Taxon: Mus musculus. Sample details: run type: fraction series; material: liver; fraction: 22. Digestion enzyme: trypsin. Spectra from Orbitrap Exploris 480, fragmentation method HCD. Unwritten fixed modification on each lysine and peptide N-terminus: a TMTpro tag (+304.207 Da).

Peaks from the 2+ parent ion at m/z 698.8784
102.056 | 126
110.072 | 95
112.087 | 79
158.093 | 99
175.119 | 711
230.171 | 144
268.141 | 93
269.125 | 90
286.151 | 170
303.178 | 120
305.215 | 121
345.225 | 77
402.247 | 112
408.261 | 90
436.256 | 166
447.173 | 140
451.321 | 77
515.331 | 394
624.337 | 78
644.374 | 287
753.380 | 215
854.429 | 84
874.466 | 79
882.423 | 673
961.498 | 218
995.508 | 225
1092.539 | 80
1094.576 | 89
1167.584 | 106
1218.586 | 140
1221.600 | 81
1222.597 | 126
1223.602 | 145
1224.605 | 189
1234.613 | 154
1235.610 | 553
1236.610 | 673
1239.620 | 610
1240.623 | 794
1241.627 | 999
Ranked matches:
  MSTEEIVQR (secure)
Theoretical neutral mass: 1395.7353 Da
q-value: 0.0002
Stretches of unproven order: none
Peak identities:
102.056 | 126 imm(E)
110.072 | 95 ?
112.087 | 79 imm(R-NH3)
158.093 | 99 y1-NH3
175.119 | 711 y1
230.171 | 144 ?
268.141 | 93 ?
269.125 | 90 ?
286.151 | 170 y2-NH3
303.178 | 120 y2
305.215 | 121 intact tag
345.225 | 77 ?
402.247 | 112 y3
408.261 | 90 a1
436.256 | 166 b1
447.173 | 140 int. STEE
451.321 | 77 ?
515.331 | 394 y4
624.337 | 78 b3
644.374 | 287 y5
753.380 | 215 b4
854.429 | 84 a5
874.466 | 79 y7
882.423 | 673 b5
961.498 | 218 y8
995.508 | 225 b6
1092.539 | 80 ?
1094.576 | 89 b7
1167.584 | 106 ?
1218.586 | 140 ?
1221.600 | 81 ?
1222.597 | 126 ?
1223.602 | 145 ?
1224.605 | 189 ?
1234.613 | 154 ?
1235.610 | 553 ?
1236.610 | 673 ?
1239.620 | 610 ?
1240.623 | 794 ?
1241.627 | 999 ?